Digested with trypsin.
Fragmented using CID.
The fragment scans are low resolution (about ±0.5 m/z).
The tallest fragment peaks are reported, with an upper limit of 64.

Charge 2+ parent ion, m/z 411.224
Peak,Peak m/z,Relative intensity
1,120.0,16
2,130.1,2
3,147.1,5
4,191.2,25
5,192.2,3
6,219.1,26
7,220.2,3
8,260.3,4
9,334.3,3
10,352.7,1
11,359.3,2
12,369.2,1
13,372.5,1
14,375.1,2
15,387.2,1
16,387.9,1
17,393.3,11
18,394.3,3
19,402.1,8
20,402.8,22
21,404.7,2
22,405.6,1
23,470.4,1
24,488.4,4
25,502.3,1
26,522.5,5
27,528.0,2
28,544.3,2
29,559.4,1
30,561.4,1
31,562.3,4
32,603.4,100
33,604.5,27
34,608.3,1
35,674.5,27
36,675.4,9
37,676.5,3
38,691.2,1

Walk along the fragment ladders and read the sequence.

Precursor m/z 411.224, charge 2+, neutral mass 820.433 Da.

y ladder from the C-terminus, baseline water + proton = 19.018:
y1 147.1: +128.1 = K/Q
y2 260.3: +113.2 = L/I
y3 359.3: +99.0 = V
y4 488.4: +129.1 = E
y5 603.4: +115.0 = D
y6 674.5: +71.1 = A
From the end of the y ladder to the whole peptide (MH+): 146.9 = F

b ions in order from the N-terminus, measured from a proton (1.007):
b2 219.1: +218.1 = tentatively A + F, or A + M(+15.99), or C + D, or M + S, order unknown
b3 334.3: +115.2 = D
b5 562.3: +228.0 = tentatively D + L/I, or E + V, or M + P, or N + N, order unknown
b6 675.4: +113.1 = L/I
MH+ - H2O - last b ion: 128.0 = K/Q

We match the spectrum to FADEVIK, calculated mass 820.433 Da. The mass differences alone cannot distinguish L from I or K from Q.

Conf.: very high, 99%
Fragment annotation: 130.1 y1-NH3; 147.1 y1; 191.2 a2; 219.1 b2; 260.3 y2; 334.3 b3; 359.3 y3; 402.1 p-H2O++; 488.4 y4; 562.3 b5; 603.4 y5; 604.5 y5 M+1; 674.5 y6; 675.4 b6; 676.5 b6 M+1